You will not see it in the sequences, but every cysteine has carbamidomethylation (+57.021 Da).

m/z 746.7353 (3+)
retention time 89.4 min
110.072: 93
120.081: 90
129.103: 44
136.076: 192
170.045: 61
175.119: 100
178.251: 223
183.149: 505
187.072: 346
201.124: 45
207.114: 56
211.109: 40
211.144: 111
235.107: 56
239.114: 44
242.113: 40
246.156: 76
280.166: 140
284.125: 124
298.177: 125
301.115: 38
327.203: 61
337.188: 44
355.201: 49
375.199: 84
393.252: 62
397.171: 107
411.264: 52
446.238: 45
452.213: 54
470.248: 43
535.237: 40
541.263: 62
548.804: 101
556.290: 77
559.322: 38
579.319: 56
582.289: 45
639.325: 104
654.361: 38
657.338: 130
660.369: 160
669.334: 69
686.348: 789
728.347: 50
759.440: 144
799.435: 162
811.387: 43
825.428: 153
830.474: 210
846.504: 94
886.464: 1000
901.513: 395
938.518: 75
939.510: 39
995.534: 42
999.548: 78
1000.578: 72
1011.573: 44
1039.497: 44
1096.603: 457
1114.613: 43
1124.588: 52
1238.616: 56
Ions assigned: 110.07 -> imm H, 120.08 -> imm F, 175.12 -> y1, 246.16 -> y2, 280.17 -> y5++, 301.12 -> int. GEN, 446.24 -> y4, 548.80 -> y11-H2O++, 556.29 -> b5, 559.32 -> y5, 582.29 -> int. PALGEN, 639.33 -> b6-H2O, 657.34 -> b6, 660.37 -> y6, 759.44 -> y7, 825.43 -> b8, 830.47 -> y8, 901.51 -> y9, 938.52 -> b9, 995.53 -> b10, 1000.58 -> y10, 1096.60 -> y11-H2O, 1114.61 -> y11, 1124.59 -> b11, 1238.62 -> b12
Sequence: HFTGITPALGENVAAVTLEAAR
Reliability: 0.98
Modified residues: none; Elemental formula: C99H160N28O31; Mass error: +1.6 ppm; Share of listed intensity explained: 36%; Backbone bonds with an ion: 15 of 21; Cleavage: one end was not made by the enzyme; Stretches of unproven order: H1-I5, P7-A8, E19-A20

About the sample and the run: Sample species: Moorella thermoacetica ATCC 39073. Experimental condition: strain: ATCC 39073. The proteins were cleaved with trypsin. Which instrument and fragmentation? Orbitrap Fusion Lumos and HCD.